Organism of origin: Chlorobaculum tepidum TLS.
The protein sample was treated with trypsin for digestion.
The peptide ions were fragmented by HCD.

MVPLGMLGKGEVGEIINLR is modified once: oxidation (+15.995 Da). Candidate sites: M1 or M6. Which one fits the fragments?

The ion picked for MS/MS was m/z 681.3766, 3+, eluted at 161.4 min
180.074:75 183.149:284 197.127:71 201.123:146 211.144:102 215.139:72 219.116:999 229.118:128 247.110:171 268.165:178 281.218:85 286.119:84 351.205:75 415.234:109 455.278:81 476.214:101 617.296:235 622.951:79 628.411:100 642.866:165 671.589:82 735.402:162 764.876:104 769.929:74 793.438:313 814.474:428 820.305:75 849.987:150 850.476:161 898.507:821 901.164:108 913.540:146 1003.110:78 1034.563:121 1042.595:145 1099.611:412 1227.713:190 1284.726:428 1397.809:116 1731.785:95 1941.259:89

The modification is assigned to M1: M[+15.9949]VPLGMLGKGEVGEIINLR. Checked against b2 at 247.110, y15^2 at 793.438 and y17^2 at 898.507: M1 fits, no fit for M6.

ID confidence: 99%
Matched peaks: PL-CO internal (183.15) | VP internal (197.13) | EV-CO internal (201.12) | PL internal (211.14) | a2 (219.12) | EV internal (229.12) | b2 (247.11) | PLG internal (268.17) | LGML internal (415.23) | y5 (628.41) | y12^2 (642.87) | y15^2 (793.44) | y7 (814.47) | y16^2 (849.99) | y17^2 (898.51) | y8 (913.54) | y9 (1042.60) | y10 (1099.61) | y11 (1227.71) | y12 (1284.73) | y13 (1397.81)